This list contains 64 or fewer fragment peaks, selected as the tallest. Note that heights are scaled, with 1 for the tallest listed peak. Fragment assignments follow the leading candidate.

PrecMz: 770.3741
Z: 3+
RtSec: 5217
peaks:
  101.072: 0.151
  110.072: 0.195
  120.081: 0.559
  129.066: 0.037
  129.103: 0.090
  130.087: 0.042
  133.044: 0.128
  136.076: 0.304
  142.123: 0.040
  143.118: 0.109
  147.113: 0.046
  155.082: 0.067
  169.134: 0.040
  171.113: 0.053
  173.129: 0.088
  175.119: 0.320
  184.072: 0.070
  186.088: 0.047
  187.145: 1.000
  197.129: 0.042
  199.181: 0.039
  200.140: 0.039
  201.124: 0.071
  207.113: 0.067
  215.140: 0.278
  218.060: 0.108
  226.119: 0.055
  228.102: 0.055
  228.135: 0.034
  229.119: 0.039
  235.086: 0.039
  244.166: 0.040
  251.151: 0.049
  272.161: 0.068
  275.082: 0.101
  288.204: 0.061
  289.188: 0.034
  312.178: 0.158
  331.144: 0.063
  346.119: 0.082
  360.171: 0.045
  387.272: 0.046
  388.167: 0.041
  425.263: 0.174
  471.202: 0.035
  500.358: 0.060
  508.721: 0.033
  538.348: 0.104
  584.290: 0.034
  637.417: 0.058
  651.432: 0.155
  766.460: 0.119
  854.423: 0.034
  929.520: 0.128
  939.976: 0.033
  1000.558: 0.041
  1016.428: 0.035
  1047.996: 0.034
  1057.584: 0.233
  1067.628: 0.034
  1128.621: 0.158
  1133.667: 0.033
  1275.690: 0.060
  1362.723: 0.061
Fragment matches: {"y1 +R": 175.12, "y2 +H": 312.18, "y3 +L": 425.26, "y4 +L": 538.35, "y5 +L": 651.43, "y6 +D": 766.46, "y7 +Y": 929.52, "y8 +A": 1000.56, "y9 +G": 1057.58, "y10 +A": 1128.62, "y11 +F": 1275.69, "y12 +S": 1362.72, "y15++ +C(+57.02)GQ": 854.42, "y19++": 1048.00, "b2 +TL": 215.14, "b3 +G": 272.16, "b2-H2O": 197.13, "b5-H2O": 471.20, "b6-H2O": 584.29, "b10-H2O": 1016.43, "a2": 187.15, "a3": 244.17, "internal-AG": 129.07, "internal-LG-CO": 143.12, "internal-LG": 171.11, "internal-GQ": 186.09, "internal-DL-CO": 201.12, "internal-GC(+57.02)": 218.06, "internal-DL": 229.12, "internal-LH": 251.15, "internal-GC(+57.02)G": 275.08, "internal-LGC(+57.02)": 331.14, "internal-C(+57.02)GQ": 346.12, "internal-LGC(+57.02)G": 388.17, "Q immonium": 101.07, "H immonium": 110.07, "F immonium": 120.08, "C(cam) immonium": 133.04, "Y immonium": 136.08}
Putative peptide: TLGC(+57.02)GLC(+57.02)GQSFAGAYDLLLHR (90%)
Modified residues: carbamidomethylation on C4 and carbamidomethylation on C7; Elemental formula: C100H157N29O30S2; Precursor error: -3.8 ppm; Matched intensity: 81%

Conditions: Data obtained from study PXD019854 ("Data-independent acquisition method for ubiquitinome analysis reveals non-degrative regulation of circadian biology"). Sampled organism(s): Homo sapiens. Conditions of this sample: strain: U2OS; material: cells; treatment: MG132 (proteasome inhibitor); dose: 10 µM; time: 4 h; medium: DMEM with 10% fetal bovine serum; extract: diGly (K-ε-GG) antibody enrichment; fraction: pool P2. For digestion, trypsin was used. Instrument: Q Exactive (fragmentation by HCD).